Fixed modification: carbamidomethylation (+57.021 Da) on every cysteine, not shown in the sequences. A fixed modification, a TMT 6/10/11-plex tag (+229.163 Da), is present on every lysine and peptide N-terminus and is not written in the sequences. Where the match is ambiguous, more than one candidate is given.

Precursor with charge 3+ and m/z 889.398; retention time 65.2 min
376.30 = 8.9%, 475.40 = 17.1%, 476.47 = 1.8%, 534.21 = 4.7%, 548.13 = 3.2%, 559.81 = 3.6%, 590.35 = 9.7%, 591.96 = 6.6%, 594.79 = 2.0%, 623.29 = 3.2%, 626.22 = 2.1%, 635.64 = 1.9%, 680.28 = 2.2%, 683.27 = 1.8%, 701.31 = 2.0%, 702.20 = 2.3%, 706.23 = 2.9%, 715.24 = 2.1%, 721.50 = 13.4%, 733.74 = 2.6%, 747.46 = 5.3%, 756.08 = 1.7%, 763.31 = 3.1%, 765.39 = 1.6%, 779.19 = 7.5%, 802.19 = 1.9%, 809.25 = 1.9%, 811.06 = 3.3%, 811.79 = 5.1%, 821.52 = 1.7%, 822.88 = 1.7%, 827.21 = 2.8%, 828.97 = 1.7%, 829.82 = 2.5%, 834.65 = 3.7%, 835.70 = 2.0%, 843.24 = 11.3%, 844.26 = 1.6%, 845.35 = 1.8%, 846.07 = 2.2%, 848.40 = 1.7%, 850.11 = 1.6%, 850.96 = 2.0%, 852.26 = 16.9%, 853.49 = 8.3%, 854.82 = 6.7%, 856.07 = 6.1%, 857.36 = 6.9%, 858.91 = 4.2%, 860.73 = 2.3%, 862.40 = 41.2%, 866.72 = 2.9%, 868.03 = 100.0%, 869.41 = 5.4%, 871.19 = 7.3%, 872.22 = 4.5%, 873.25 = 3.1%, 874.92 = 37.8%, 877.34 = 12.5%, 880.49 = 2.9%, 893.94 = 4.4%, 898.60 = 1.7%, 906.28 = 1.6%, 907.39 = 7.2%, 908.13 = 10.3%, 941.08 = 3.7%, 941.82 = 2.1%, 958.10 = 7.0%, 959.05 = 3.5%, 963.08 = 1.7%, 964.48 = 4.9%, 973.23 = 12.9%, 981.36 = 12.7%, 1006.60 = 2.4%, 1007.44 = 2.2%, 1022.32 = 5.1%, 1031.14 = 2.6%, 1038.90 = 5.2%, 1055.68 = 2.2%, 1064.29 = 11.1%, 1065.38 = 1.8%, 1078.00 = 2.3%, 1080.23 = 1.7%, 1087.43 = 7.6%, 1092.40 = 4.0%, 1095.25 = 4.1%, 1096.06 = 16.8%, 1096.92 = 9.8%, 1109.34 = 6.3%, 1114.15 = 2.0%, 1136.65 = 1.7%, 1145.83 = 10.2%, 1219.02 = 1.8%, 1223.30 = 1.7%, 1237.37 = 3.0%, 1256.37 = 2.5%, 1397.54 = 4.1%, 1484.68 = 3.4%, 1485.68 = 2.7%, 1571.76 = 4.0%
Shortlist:
1) TYEGM(ox)MHSSCQQEMMDVK [70%]
2) TYEGMM(ox)HSSCQQEMMDVK [30%]
Too few site-determining ions to place the modification firmly.
From protein: Acyl-protein thioesterase 1 (LYPLA1, O75608); Position in protein: 202-219; Protein's organism: Homo sapiens
Interpreted peaks under the best match: 376.30 [y1] | 475.40 [y2] | 590.35 [y3] | 721.50 [y4] | 852.26 [y5] | 981.36 [y6] | 1397.54 [y9] | 1484.68 [y10] | 1571.76 [y11] | 854.82 [y12^2] | 623.29 [b3] | 680.28 [b4] | 715.24 [b10^2] | 843.24 [b12^2] | 908.13 [b13^2] | 973.23 [b14^2] | 1038.90 [b15^2] | 1145.83 [b17^2] | 476.47 [y2 iso1] | 1485.68 [y10 iso1]

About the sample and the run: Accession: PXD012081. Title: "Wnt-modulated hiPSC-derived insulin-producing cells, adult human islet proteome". The sample originates from Homo sapiens. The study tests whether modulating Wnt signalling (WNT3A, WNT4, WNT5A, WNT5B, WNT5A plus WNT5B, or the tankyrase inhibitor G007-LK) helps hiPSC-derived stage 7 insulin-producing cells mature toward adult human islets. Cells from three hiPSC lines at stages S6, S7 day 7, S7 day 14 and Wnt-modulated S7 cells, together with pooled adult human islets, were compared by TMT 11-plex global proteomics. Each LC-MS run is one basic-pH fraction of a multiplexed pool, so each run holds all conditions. The digestion used trypsin. Instrument: Orbitrap Fusion, CID. Fragment tolerance: 0.5 m/z.